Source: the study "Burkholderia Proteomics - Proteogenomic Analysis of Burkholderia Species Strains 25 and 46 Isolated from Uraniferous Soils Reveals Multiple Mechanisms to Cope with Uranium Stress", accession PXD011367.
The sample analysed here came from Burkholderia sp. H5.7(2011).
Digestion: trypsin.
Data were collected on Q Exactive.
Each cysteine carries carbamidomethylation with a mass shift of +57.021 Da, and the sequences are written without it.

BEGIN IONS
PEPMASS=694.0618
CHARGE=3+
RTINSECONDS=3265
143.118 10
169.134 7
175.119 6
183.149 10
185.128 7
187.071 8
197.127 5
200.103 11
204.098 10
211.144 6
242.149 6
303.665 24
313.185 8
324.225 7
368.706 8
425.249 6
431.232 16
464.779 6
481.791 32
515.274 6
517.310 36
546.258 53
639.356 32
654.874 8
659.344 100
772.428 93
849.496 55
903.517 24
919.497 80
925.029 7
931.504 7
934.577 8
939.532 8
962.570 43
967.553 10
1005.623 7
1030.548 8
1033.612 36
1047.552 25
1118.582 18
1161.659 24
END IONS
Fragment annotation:
204.098	y2 +GQ
431.232	y4 +RA
546.258	y5 +D
659.344	y6 +I
772.428	y7 +L
919.497	y8 +F
1047.552	y9 +Q
1118.582	y10 +A
639.356	b7
368.706	b8++ +P
849.496	b9 +L
425.249	b9++
962.570	b10 +L
481.791	b10++
1033.612	b11 +A
517.310	b11++
1161.659	b12 +Q
654.874	b13++ +F
903.517	b17++
967.553	b19++ +AG
187.071	y2-NH3
515.274	y9-H2O++
934.577	a10
169.134	internal-PV-CO
183.149	internal-PL-CO
185.128	internal-LA
197.127	internal-PV
200.103	internal-AQ
211.144	internal-PL
313.185	internal-LAQ
324.225	internal-PLL
Hits:
* GATGRPVPLLAQFLIDRAGQ	99%
Modifications: none
Precursor error: +2.2 ppm
Matched intensity: 90%
Cleavages seen: 13 of 19
Precursor neutral mass: 2079.164 Da
Residues the ladder does not order: G1-V7